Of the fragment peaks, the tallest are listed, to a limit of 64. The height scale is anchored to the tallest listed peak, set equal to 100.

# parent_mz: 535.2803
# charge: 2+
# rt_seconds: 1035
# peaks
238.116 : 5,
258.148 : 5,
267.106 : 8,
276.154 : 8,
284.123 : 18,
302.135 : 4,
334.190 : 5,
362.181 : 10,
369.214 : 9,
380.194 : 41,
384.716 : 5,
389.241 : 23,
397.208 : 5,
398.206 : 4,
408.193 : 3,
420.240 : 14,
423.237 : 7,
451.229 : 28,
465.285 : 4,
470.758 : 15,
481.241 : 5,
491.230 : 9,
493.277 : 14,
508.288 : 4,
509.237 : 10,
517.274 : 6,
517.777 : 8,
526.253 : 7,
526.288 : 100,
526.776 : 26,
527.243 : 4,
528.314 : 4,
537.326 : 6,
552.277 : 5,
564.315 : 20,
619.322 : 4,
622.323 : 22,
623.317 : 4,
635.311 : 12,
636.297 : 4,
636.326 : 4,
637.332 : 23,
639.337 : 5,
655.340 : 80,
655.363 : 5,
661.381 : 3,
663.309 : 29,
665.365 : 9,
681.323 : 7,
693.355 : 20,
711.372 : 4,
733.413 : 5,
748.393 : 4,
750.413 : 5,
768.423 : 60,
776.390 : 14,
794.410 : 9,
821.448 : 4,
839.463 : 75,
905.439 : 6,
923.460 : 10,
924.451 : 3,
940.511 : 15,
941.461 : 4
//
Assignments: -
Sequences that fit: unidentified
Observed mass: 1068.546 Da

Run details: Origin (species): Adineta vaga. Sample conditions: material: whole animal soluble protein extract. The sample was digested using trypsin. The data come from timsTOF Pro.